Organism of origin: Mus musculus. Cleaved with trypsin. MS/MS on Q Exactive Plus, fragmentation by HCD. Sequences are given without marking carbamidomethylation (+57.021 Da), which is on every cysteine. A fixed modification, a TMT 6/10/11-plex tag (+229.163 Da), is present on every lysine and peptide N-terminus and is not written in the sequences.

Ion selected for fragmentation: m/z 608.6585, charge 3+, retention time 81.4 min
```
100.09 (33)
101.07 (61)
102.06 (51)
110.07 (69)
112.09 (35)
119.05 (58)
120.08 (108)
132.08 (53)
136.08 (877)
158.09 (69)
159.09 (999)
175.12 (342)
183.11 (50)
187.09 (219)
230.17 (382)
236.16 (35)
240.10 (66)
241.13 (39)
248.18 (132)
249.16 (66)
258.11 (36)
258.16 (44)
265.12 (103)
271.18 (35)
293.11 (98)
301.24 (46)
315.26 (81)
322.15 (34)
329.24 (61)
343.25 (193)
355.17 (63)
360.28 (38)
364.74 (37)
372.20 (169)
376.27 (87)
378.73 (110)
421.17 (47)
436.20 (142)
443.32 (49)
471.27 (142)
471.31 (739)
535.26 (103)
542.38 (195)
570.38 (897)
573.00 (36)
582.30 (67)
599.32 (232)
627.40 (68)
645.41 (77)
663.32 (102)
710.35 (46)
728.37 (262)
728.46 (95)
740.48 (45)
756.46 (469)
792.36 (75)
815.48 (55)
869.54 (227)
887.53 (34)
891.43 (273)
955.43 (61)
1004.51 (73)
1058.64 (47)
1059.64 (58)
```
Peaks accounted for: immonium Q (101.07) | immonium E (102.06) | immonium R-NH3 (112.09) | immonium Y (136.08) | y1-NH3+ (158.09) | immonium W (159.09) | y1+ (175.12) | tag ion (230.17) | internal-EQ-H2O (240.10) | internal-EQ (258.11) | y2-CH4SO+ (258.16) | internal-YE-CO (265.12) | internal-YE (293.11) | a1+ (315.26) | y2+ (322.15) | b1+ (343.25) | y3-CH4SO+ (372.20) | internal-YEQ (421.17) | y3+ (436.20) | a2+ (443.32) | y4-CH4SO+ (471.27) | b2+ (471.31) | y4+ (535.26) | a3+ (542.38) | b3+ (570.38) | y5-CH4SO+ (599.32) | y5+ (663.32) | y6-CH4SO+ (728.37) | a4+ (728.46) | b4+ (756.46) | y6+ (792.36) | b5+ (869.54) | y7-CH4SO+ (891.43) | y7+ (955.43) | y8-CH4SO+ (1004.51)
Ranked matches:
1. IQVWLYEQVNM(+15.99)R 99%
PTMs: oxidation on M11 | Molecular formula: C80[13C]4H131N20[15N]O22S | Calculated monoisotopic mass: 1822.9603 Da | Intensity explained: 81% | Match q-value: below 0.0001 | Protein match: Small nuclear ribonucleoprotein E (Snrpe, P62305) | Protein positions: 31-42 | Taxon: Mus musculus